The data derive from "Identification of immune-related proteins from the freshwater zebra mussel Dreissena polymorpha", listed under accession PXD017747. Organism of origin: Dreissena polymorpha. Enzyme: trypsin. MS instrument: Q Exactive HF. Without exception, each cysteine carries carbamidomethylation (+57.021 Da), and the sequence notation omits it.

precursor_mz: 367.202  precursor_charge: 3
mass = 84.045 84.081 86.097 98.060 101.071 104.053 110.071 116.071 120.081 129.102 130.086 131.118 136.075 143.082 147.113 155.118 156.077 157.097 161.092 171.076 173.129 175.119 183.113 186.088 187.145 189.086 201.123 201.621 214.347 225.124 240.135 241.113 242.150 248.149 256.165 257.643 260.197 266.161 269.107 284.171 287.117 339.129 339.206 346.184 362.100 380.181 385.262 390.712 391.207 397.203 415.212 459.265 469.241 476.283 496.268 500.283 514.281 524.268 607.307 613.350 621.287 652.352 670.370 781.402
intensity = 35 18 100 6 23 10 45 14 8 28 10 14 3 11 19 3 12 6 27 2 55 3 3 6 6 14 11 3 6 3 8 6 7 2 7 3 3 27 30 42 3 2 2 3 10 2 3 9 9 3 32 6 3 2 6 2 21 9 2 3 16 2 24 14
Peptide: TSLQGVVMHK
Match probability: 99%
Theoretical neutral mass: 1098.5856 Da
Bonds covered: 7 of 9
From protein: Uncharacterized protein (DPMN_145644, A0A9D4J1D9)
Taxon: Dreissena polymorpha
Observed mass: 1098.584 Da
Stretches of unproven order: T1-S2, L3-Q4
Peak identities: 84.045 Imm-Q-NH3; 84.081 Imm-K-NH3; 86.097 Imm-L/I; 101.071 Imm-Q; 104.053 Imm-M; 110.071 Imm-H; 129.102 y1-H2O; 130.086 y1-NH3; 147.113 y1; 157.097 GV internal; 161.092 a2; 171.076 b2-H2O; 173.129 SL-CO internal; 183.113 SL-H2O internal; 186.088 QG internal; 189.086 b2; 201.123 SL internal; 241.113 MH-CO internal; 242.150 LQ internal; 256.165 GVV internal; 257.643 y4++; 266.161 y2-H2O; 269.107 MH internal; 284.171 y2; 391.207 y7-NH3++; 397.203 y3-H2O; 415.212 y3; 469.241 b5-H2O; 496.268 y4-H2O; 514.281 y4; 613.350 y5; 670.370 y6; 781.402 y7-NH3